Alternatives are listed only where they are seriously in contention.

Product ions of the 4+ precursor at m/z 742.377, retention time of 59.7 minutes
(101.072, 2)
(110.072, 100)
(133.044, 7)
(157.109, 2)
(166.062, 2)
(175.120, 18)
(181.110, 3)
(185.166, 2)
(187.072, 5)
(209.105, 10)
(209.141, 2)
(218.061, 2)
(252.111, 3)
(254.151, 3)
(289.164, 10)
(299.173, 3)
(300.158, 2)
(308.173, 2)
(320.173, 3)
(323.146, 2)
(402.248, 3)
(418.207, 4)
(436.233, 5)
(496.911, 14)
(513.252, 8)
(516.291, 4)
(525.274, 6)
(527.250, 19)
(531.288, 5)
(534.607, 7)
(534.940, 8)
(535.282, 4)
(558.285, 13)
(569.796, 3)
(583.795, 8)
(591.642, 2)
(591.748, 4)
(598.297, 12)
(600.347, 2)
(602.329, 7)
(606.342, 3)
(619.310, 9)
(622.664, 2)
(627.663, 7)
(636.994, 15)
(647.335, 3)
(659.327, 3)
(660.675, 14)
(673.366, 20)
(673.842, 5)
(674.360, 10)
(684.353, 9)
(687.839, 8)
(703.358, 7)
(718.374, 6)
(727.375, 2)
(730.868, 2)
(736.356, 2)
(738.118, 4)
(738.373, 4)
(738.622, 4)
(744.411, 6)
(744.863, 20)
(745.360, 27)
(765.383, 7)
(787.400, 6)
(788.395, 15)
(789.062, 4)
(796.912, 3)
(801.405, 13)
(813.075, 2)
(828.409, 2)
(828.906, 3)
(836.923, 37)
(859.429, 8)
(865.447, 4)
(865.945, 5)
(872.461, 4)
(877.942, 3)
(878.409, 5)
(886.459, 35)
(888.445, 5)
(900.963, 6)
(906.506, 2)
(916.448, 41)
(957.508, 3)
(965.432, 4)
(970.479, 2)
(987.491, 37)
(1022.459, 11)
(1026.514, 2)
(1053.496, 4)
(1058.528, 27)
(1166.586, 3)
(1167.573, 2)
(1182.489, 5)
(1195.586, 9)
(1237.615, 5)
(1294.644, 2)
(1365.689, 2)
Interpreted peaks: 101.07 [immonium Q], 110.07 [immonium H], 157.11 [y1-18], 175.12 [y1], 181.11 [internal-AH-28], 187.07 [internal-AD], 209.11 [internal-AH], 252.11 [internal-HN], 299.17 [internal-NIA], 308.17 [internal-AVH], 320.17 [b2], 323.15 [internal-AHN], 418.21 [y3], 436.23 [internal-LAHN], 496.91 [b12(3+)], 527.25 [b8(2+)], 531.29 [y4], 534.61 [b13(3+)], 534.94 [b13(3+) 13C], 558.29 [b14(3+)], 583.80 [b9(2+)], 598.30 [y12(2+)], 602.33 [y5], 619.31 [b10(2+)], 636.99 [b16(3+)], 659.33 [b5], 660.68 [b17(3+)], 673.37 [y6], 684.35 [b18(3+)], 687.84 [b11(2+)], 703.36 [b19(3+)], 727.38 [y21(3+)], 736.36 [b12-17(2+)], 738.12 [prec-17(4+)], 738.37 [prec-17(4+) 13C], 738.62 [prec-17(4+) 13C2], 744.86 [b12(2+)], 745.36 [b12(2+) 13C], 765.38 [b21(3+)], 788.40 [y7], 789.06 [b22(3+)], 796.91 [y16(2+)], 801.41 [b13(2+)], 828.41 [b14-17(2+)], 828.91 [b14-17(2+) 13C], 836.92 [b14(2+)], 859.43 [y8], 865.45 [y17(2+)], 865.95 [y17(2+) 13C], 877.94 [b15-17(2+)], 886.46 [b15(2+)], 900.96 [y18(2+)], 916.45 [y9], 957.51 [y19(2+)], 987.49 [y10], 1053.50 [b8], 1058.53 [y11], 1166.59 [b9], 1195.59 [y12], 1237.62 [b10], 1365.69 [y14]
Leading candidate: RYPNQQEHLAHNIAVHAAGADAAIQDR, 0.99
Elemental formula: C126H196N44O40
Monoisotopic mass: 2965.4655 Da
Matched intensity: 81%
Protein: Peroxisomal catalase (CAT1, O13289)
Location: 432-458
Organism: Candida albicans
Neutral mass: 2965.479 Da

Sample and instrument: Organism(s): Candida albicans. Sample details: material: isolated mitochondria; extract: FASP trypsin digest. The protein sample was treated with trypsin for digestion. Instrument used: LTQ Orbitrap Elite. Fragmentation used: HCD.